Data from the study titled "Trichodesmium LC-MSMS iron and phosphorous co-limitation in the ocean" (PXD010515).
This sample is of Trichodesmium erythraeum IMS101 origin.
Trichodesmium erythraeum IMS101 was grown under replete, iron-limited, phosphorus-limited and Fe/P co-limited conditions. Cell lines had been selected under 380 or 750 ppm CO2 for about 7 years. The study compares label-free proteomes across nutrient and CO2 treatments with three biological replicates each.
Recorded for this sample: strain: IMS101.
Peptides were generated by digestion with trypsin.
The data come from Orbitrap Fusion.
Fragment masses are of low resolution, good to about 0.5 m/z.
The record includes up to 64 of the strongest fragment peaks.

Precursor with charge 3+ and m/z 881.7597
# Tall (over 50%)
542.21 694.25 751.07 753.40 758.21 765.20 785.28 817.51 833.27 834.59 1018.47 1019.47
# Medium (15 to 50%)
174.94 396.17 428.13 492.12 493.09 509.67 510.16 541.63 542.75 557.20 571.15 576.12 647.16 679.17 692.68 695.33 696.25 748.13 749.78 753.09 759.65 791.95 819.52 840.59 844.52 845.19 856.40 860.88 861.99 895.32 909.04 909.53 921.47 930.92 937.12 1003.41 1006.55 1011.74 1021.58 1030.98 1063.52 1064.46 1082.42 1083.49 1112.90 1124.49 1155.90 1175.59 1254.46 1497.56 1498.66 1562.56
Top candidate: LGVSVM[Oxidation]RPEGQEFDPNLHEAVM[Oxidation]R
Confidence in the match: probable, 90%
Chemical formula: C112H179N33O37S2; Monoisotopic mass: 2642.2581 Da; Mass error: -0.3 ppm; Explained intensity: 12%; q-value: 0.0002; From protein: Protein GrpE (grpE, Q114R5); Residues: 169-191; Species: Trichodesmium erythraeum; Neutral mass: 2642.257 Da; Residues the ladder does not order: L1-R7, E9-D14, P15-L17, H18-M22
Assigned peaks: y1 = 174.94, y6 = 758.21, y9 = 1082.42, b7 = 759.65, b8 = 856.40, y4 or y12³⁺ = 492.12, b9²⁺ or y8²⁺ = 493.09, b18-H2O²⁺ or b18-NH3²⁺ = 1003.41